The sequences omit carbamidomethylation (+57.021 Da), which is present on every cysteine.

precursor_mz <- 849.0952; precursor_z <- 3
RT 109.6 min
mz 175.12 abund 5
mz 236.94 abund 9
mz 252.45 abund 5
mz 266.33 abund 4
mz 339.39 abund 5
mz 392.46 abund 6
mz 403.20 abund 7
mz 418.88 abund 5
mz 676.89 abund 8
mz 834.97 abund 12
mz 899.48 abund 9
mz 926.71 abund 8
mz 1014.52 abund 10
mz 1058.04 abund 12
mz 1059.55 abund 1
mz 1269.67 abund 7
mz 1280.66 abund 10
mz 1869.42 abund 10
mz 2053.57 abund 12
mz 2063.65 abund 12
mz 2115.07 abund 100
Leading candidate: [Gln->pyro-Glu]-QGYVSTEELVEHFSVSPQTIRR (60%)
Interpreted peaks: {"y1": 175.12, "y14^2": 834.97, "y15^2": 899.48, "y17^2": 1014.52, "y18": 2115.07, "y18^2": 1058.04}

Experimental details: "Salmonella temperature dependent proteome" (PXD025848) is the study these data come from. This sample is of Salmonella enterica subsp. enterica serovar Typhimurium str. 14028S origin. Sample details: strain: 14028s (NCTC 12023); genotype: wild type; material: whole cell lysate; treatment: growth temperature 20 °C; medium: LB medium. Proteins were cut into peptides with trypsin. Spectra from Q Exactive.